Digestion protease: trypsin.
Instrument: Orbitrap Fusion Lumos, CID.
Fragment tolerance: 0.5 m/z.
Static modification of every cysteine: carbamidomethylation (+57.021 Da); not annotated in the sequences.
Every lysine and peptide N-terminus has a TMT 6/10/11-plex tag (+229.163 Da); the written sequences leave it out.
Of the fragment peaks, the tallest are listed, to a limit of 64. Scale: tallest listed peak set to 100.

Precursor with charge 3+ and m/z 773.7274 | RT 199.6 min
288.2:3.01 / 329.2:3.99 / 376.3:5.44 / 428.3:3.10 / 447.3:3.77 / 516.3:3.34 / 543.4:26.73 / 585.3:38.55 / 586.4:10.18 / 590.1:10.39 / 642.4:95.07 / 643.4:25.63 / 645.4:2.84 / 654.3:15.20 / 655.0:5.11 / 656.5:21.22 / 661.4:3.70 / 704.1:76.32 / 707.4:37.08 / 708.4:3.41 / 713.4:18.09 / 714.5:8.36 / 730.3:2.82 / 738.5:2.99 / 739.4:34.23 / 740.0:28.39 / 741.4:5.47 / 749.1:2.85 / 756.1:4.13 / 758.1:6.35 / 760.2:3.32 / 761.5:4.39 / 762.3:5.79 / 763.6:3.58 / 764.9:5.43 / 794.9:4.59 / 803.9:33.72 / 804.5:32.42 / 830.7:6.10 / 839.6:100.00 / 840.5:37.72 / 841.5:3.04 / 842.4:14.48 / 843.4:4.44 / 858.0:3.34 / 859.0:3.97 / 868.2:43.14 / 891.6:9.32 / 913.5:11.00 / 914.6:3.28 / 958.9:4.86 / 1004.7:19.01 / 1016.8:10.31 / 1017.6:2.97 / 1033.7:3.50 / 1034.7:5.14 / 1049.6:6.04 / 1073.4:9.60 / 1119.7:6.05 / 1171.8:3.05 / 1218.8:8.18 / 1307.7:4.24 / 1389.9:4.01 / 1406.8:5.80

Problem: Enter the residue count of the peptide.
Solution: The peptide has 20 residues.

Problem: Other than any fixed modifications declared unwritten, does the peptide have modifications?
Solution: No modification to report.

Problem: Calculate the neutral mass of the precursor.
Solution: Mass (neutral) 2318.160 Da, computed as (m/z − 1.00728) × 3.

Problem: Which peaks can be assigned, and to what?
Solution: 288.2 y2 +LR, 585.3 y5 +PEA, 642.4 y6 +G, 713.4 y7 +A, 842.4 y8 +E, 913.5 y9 +A, 661.4 b4, 762.3 b5 +T, 1049.6 b8 +SSI, 1307.7 b10 +EE, 654.3 b10(2+), 1406.8 b11 +V, 704.1 b11(2+), 739.4 b12(2+) +A, 803.9 b13(2+) +E, 839.6 b14(2+) +A, 868.2 b15(2+) +G, 1016.8 b18(2+) +PEA, 1073.4 b19(2+) +L, 645.4 b10-H2O(2+), 730.3 b12-H2O(2+), 794.9 b13-H2O(2+), 859.0 b15-H2O(2+), 376.3 a2, 590.1 b9(2+) or b3, 586.4 y5+i, 714.5 y7+i, 843.4 y8+i, 914.6 y9+i

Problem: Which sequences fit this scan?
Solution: SSWATSSIEEVAEAGPEALR, 99%